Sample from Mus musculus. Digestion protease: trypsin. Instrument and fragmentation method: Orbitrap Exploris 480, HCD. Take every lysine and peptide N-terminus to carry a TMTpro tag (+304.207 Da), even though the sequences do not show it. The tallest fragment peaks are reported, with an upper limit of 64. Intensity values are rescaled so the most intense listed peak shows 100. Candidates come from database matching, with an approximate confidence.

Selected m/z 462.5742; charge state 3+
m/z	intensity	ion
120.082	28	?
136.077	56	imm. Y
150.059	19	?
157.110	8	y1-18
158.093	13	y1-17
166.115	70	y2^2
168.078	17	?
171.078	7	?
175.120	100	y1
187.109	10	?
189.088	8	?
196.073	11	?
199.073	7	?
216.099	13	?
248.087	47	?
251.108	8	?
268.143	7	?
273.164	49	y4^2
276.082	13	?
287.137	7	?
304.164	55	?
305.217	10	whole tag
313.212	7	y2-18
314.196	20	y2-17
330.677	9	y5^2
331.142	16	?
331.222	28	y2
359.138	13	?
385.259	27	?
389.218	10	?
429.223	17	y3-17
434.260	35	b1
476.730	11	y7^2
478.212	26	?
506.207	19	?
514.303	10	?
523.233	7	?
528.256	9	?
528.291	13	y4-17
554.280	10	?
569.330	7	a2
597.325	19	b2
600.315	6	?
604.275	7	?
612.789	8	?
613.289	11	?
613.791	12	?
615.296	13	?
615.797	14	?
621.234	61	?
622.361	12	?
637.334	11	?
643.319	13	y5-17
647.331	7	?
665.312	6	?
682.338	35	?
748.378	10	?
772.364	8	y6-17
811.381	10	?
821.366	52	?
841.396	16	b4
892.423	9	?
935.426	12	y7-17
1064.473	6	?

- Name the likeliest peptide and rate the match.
  EYEDVDRR
Confidence: 99%
Alternative assignments: none close

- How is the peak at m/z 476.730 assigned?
  m/z 476.730 is identified as y7^2, representing the last 7 residues (YEDVDRR), charge 2+.

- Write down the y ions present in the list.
  y1, y2, y4, y5 and y7.